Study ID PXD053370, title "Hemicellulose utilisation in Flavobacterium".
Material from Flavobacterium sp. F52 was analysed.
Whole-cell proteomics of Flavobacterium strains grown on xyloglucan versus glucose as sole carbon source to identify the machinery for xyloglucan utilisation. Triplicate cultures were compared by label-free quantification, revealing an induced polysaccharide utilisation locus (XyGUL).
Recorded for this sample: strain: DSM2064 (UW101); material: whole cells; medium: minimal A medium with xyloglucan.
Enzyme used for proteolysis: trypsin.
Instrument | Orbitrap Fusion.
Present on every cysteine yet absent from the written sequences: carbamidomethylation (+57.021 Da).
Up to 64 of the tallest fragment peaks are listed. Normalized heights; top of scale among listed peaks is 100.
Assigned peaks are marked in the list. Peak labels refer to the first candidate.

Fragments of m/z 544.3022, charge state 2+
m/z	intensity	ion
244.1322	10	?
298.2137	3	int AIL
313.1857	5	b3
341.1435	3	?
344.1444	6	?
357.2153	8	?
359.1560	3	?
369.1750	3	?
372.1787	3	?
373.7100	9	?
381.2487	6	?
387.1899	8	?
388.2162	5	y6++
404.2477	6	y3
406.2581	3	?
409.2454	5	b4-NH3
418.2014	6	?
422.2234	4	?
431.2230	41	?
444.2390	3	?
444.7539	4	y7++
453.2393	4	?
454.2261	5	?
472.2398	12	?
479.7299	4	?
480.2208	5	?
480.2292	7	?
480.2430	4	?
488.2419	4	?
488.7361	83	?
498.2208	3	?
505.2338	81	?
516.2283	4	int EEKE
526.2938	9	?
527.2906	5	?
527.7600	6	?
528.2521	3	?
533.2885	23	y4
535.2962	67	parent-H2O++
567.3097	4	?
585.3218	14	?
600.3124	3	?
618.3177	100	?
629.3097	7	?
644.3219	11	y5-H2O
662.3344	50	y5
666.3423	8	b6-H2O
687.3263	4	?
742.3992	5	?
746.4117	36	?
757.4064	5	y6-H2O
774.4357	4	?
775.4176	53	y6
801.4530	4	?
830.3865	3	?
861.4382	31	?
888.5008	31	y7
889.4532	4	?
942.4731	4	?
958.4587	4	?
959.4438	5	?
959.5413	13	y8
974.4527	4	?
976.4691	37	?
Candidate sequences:
1. QAILEEKEK 0.99
Formula: C47H82N12O17; Monoisotopic mass: 1086.5921 Da; Precursor mass error: -2.1 ppm; Backbone bonds with an ion: 6 of 8; Precursor neutral mass: 1086.590 Da